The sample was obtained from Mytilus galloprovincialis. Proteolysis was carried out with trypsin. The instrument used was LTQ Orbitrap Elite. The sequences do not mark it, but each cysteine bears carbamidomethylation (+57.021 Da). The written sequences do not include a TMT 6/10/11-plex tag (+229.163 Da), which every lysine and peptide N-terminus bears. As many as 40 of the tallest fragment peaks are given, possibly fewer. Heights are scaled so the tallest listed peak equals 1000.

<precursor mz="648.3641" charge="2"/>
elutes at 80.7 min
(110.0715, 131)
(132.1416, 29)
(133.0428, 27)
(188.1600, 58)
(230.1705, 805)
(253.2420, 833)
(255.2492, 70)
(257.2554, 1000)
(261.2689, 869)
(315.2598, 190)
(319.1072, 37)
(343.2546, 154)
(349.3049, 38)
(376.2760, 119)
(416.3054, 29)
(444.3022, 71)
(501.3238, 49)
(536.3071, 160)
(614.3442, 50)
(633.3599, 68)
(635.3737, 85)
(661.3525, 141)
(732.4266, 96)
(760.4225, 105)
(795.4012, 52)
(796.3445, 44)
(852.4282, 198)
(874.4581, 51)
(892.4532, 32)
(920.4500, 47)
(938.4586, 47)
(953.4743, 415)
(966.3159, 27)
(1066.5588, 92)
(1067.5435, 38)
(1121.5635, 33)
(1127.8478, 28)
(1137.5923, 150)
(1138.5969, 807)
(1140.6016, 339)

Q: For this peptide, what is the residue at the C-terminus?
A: K, that is, lysine.

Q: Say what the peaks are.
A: {"y1 +K": 376.2760, "y2 +C": 536.3071, "y3 +V": 635.3737, "y4 +C": 795.4012, "y5 +G": 852.4282, "y6 +T": 953.4743, "b1 +I": 343.2546, "b2 +T": 444.3022, "b3 +G": 501.3238, "b4 +C": 661.3525, "b5 +V": 760.4225, "b6 +C": 920.4500, "a1": 315.2598, "a2": 416.3054, "a4": 633.3599, "a5": 732.4266, "a6": 892.4532, "TGC internal": 319.1072, "imm C(cam)": 133.0428, "cleaved tag": 230.1705}

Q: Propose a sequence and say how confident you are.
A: ITGCVCK
Confidence in the match: near certain

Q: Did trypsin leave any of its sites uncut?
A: No missed cleavages.